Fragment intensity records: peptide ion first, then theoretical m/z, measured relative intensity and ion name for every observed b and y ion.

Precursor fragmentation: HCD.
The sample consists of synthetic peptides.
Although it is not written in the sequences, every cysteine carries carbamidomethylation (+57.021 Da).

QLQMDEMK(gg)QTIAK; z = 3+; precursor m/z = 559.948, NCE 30
147.113, 529 [y1]
218.150, 719 [y2]
242.150, 260 [b2]
331.234, 220 [y3]
370.208, 80 [b3]
401.743, 330 [y6^2]
432.282, 470 [y4]
467.263, 360 [y7^2]
501.249, 30 [b4]
531.784, 120 [y8^2]
560.340, 999 [y5]
589.298, 240 [y9^2]
654.818, 430 [y10^2]
718.847, 80 [y11^2]
745.319, 60 [b6]
775.389, 50 [y12^2]
802.478, 529 [y6]
876.359, 80 [b7]
933.519, 200 [y7]
1062.561, 90 [y8]
1177.588, 150 [y9]
1308.629, 30 [y10]

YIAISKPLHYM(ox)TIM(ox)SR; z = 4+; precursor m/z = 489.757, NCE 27
175.119, 20 [y1]
262.151, 20 [y2]
277.155, 140 [b2]
348.192, 60 [b3]
409.186, 130 [y3]
427.542, 30 [y10^3]
467.212, 50 [y7^2]
470.241, 10 [y11^3]
499.251, 100 [y12^3]
522.270, 20 [y4]
535.742, 60 [y8^2]
536.946, 140 [y13^3]
560.625, 999 [y14^3]
598.320, 280 [y15^3]
623.318, 70 [y5]
640.810, 390 [y10^2]
704.857, 60 [y11^2]
717.876, 20 [b12^2]
748.373, 420 [y12^2]
770.354, 30 [y6]
804.915, 80 [y13^2]
840.434, 30 [y14^2]
933.417, 40 [y7]
1070.476, 10 [y8]

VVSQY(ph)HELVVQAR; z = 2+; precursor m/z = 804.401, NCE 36
175.119, 290 [y1]
199.144, 360 [b2]
246.156, 180 [y2]
286.176, 70 [b3]
374.215, 370 [y3]
414.235, 20 [b4]
473.283, 699 [y4]
476.272, 230 [y8^2]
572.352, 609 [y5]
597.787, 320 [y9^2]
657.264, 80 [b5]
661.816, 50 [y10^2]
685.436, 859 [y6]
705.332, 879 [y11^2]
754.867, 200 [y12^2]
794.323, 90 [b6]
814.478, 999 [y7]
923.366, 170 [b7]
951.537, 949 [y8]
1036.450, 190 [b8]
1135.518, 110 [b9]
1194.567, 380 [y9]
1234.587, 20 [b10]
1409.657, 230 [y11]

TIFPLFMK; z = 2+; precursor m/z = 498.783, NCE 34
147.113, 120 [y1]
215.139, 549 [b2]
278.153, 150 [y2]
318.183, 180 [y5^2]
362.207, 10 [b3]
391.717, 70 [y6^2]
425.222, 410 [y3]
538.306, 150 [y4]
635.359, 719 [y5]
782.427, 999 [y6]

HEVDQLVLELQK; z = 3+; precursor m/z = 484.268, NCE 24
147.113, 30 [y1]
267.109, 30 [b2]
275.171, 40 [y2]
305.135, 90 [b5^2]
315.695, 70 [y5^2]
361.677, 100 [b6^2]
365.229, 80 [y6^2]
366.177, 30 [b3]
388.255, 110 [y3]
411.211, 50 [b7^2]
467.753, 10 [b8^2]
481.204, 110 [b4]
517.298, 230 [y4]
609.263, 779 [b5]
630.382, 999 [y5]
722.347, 669 [b6]
729.451, 519 [y6]
821.415, 120 [b7]
842.535, 70 [y7]
934.499, 10 [b8]

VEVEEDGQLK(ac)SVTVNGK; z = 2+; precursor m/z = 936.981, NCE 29
147.113, 30 [y1]
204.134, 190 [y2]
229.118, 999 [b2]
318.177, 529 [y3]
328.187, 190 [b3]
417.246, 190 [y4]
457.229, 90 [b4]
518.293, 599 [y5]
586.272, 20 [b5]
617.362, 140 [y6]
701.299, 20 [b6]
704.394, 490 [y7]
874.499, 330 [y8]
886.379, 80 [b8]
987.583, 260 [y9]
999.463, 70 [b9]
1115.642, 70 [y10]
1172.663, 190 [y11]
1287.690, 180 [y12]
1416.733, 120 [y13]
1545.776, 30 [y14]

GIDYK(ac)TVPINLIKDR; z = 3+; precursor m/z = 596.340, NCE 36
171.113, 200 [b2]
175.119, 160 [y1]
286.140, 200 [b3]
290.146, 40 [y2]
379.730, 60 [y6^2]
418.241, 130 [y3]
436.272, 40 [y7^2]
449.203, 180 [b4]
484.798, 679 [y8^2]
531.325, 180 [y4]
534.332, 90 [y9^2]
584.856, 20 [y10^2]
644.409, 110 [y5]
669.909, 40 [y11^2]
758.452, 360 [y6]
871.536, 110 [y7]
968.589, 999 [y8]
1067.657, 110 [y9]
1168.705, 150 [y10]

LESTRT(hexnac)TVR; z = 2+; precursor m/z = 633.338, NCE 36
175.119, 929 [y1]
243.134, 80 [b2]
274.187, 50 [y2]
468.759, 50 [y6^2]
512.275, 999 [y7^2]
679.362, 60 [y4]
1091.558, 70 [b8]

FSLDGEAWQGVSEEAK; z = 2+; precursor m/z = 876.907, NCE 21
147.113, 110 [y1]
218.150, 180 [y2]
235.108, 190 [b2]
347.193, 150 [y3]
348.192, 50 [b3]
463.219, 430 [b4]
476.235, 120 [y4]
520.240, 50 [b5]
563.267, 789 [y5]
649.283, 200 [b6]
662.336, 100 [y6]
703.315, 140 [y13^2]
719.357, 999 [y7]
720.320, 450 [b7]
759.857, 400 [y14^2]
803.373, 110 [y15^2]
847.416, 619 [y8]
906.399, 220 [b8]
1033.495, 999 [y9]
1091.479, 40 [b10]
1104.532, 919 [y10]
1190.548, 240 [b11]
1233.575, 170 [y11]
1277.580, 40 [b12]
1290.596, 500 [y12]
1405.623, 410 [y13]
1406.622, 230 [b13]
1518.707, 70 [y14]
1535.665, 40 [b14]
1606.702, 50 [b15]

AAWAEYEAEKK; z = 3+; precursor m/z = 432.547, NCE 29
143.081, 669 [b2]
147.113, 330 [y1]
238.147, 30 [y4^2]
275.208, 470 [y2]
302.669, 30 [y5^2]
329.161, 110 [b3]
384.200, 250 [y6^2]
400.198, 90 [b4]
404.250, 150 [y3]
448.722, 110 [y7^2]
475.287, 569 [y4]
484.240, 699 [y8^2]
529.241, 40 [b5]
577.280, 500 [y9^2]
604.330, 480 [y5]
612.798, 90 [y10^2]
767.393, 919 [y6]
821.346, 40 [b7]
896.436, 799 [y7]
967.473, 999 [y8]

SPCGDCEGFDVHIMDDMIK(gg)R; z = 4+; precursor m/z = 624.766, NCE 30
175.119, 310 [y1]
185.092, 180 [b2]
265.674, 100 [y3^2]
331.194, 80 [y4^2]
345.123, 70 [b3]
417.257, 999 [y2]
517.171, 360 [b5]
530.341, 809 [y3]
568.284, 80 [y8^2]
636.813, 350 [y9^2]
661.381, 200 [y4]
677.202, 410 [b6]
681.248, 230 [b12^2]
686.347, 280 [y10^2]
737.790, 90 [b13^2]
743.861, 360 [y11^2]
776.408, 120 [y5]
806.244, 90 [b7]
817.395, 390 [y12^2]
845.906, 769 [y13^2]
860.824, 100 [b15^2]
863.266, 200 [b8]
891.435, 190 [y6]
910.427, 130 [y14^2]
918.337, 569 [b16^2]
983.857, 90 [b17^2]
1022.476, 410 [y7]
1135.560, 290 [y8]

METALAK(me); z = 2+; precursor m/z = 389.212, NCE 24
161.128, 60 [y1]
232.166, 80 [y2]
259.171, 10 [y5^2]
261.090, 290 [b2]
345.250, 80 [y3]
362.138, 30 [b3]
416.287, 130 [y4]
517.334, 999 [y5]
646.377, 599 [y6]

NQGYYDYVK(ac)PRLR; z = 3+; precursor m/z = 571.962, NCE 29
175.119, 20 [y1]
243.109, 90 [b2]
300.130, 30 [b3]
356.235, 20 [y5^2]
405.769, 30 [y6^2]
487.301, 230 [y7^2]
541.357, 20 [y4]
544.814, 210 [y8^2]
626.346, 340 [y9^2]
707.878, 180 [y10^2]
736.388, 999 [y11^2]
800.418, 20 [y12^2]